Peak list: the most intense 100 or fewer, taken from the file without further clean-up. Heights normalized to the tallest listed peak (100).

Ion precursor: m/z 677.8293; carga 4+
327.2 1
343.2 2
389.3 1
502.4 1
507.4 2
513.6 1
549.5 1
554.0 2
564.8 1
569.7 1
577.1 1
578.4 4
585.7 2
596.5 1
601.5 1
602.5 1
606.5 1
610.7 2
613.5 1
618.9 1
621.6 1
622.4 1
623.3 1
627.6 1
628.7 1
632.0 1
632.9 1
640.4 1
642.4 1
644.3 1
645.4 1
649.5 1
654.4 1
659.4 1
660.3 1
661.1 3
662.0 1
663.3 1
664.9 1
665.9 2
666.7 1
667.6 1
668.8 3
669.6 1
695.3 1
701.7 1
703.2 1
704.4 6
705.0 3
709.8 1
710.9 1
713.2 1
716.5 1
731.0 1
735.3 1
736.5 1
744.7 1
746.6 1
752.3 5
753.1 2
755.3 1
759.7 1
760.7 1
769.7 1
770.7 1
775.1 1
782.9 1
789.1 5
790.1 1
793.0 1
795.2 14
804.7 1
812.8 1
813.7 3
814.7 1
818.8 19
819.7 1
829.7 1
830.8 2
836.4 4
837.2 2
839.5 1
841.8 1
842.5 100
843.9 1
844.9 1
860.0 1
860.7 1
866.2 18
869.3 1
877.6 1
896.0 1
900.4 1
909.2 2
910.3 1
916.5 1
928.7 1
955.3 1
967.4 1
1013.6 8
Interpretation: LAAAQEEIEKSMSTLNEKENEMGR
Reliability: 0.90
Modifications: none
Formula: C110H186N32O43S2
Monoisotopic mass: 2707.2793 Da
Precursor error: +3.2 ppm
Matched intensity: 56%
Bond coverage: 7 of 23
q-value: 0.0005
Order not fixed by the main ion series: L1-A2, E6-K10, S11-M12, T14-R24
Peaks accounted for: 661.1 y11++, 704.4 y12++, 813.7 y14++, 752.3 y19+++, 795.2 y20+++, 818.8 y21+++, 842.5 y22+++

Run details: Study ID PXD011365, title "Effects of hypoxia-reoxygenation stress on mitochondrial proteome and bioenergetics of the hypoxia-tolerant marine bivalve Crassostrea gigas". Material from Magallana gigas was analysed. Experimental condition: material: gill mitochondria. Cleaved with trypsin. MS2 fragmentation method: CID. Fragment tolerance: 0.5 m/z.